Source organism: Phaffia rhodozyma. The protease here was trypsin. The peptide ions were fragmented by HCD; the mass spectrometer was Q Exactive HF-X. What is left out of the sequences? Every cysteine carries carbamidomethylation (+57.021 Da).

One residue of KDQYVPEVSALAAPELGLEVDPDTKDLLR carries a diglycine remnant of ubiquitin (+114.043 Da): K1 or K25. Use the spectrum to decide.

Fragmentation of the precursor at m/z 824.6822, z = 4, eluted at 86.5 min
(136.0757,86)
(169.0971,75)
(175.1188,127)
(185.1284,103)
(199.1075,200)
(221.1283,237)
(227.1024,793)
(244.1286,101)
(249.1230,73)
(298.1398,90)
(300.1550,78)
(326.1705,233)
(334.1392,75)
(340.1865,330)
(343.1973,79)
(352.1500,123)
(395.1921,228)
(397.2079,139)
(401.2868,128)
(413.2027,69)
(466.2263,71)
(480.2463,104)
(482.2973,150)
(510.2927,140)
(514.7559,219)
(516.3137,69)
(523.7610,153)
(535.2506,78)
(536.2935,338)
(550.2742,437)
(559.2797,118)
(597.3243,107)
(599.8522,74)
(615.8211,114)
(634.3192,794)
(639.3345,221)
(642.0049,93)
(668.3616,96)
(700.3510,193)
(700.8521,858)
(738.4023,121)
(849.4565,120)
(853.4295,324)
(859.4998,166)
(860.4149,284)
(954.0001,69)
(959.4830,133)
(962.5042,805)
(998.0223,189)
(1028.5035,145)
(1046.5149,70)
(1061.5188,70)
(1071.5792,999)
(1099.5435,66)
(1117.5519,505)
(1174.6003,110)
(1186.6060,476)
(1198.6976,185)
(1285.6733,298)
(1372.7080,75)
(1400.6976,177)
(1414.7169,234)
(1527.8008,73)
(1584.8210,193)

The modification lies on K25, hence KDQYVPEVSALAAPELGLEVDPDTK(+114.04)DLLR. K25, not K1, is consistent with b5 at 634.3192, y16^2+ at 962.5042 and y8 at 1071.5792.

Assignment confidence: firm
Assigned peaks: 1071.5792 = y8 | 962.5042 = y16^2+ | 634.3192 = b5 | 227.1024 = b2-NH3 | 1117.5519 = b10 | 1186.6060 = y9 | 550.2742 = b10-H2O^2+ | 536.2935 = y8^2+ | 340.1865 = int PEL | 1285.6733 = y10 | 860.4149 = b7 | 1414.7169 = y11 | 326.1705 = int VPE | 639.3345 = int PELGLE | 514.7559 = b9-H2O^2+ | 1584.8210 = y13 | 998.0223 = y17^2+ | 859.4998 = y6 | 523.7610 = b9^2+ | 1028.5035 = b9-H2O | 510.2927 = int PELGL | 397.2079 = int PELG | 959.4830 = b8 | 401.2868 = y3 | 175.1188 = y1 | 849.4565 = y14^2+ | 559.2797 = b10^2+ | 615.8211 = b11^2+ | 597.3243 = int PEVSAL | 480.2463 = b8^2+ | 185.1284 = int AL | 244.1286 = b2 | 642.0049 = y16^3+ | 298.1398 = int APE | 136.0757 = imm(Y) | 343.1973 = int SALA | 300.1550 = int ELG | 535.2506 = b4 | 169.0971 = int AP | 1372.7080 = b13 | 1527.8008 = y12 | 1046.5149 = b9 | 516.3137 = y4 | 413.2027 = int PEVS | 954.0001 = y16-NH3^2+ | 1099.5435 = b10-H2O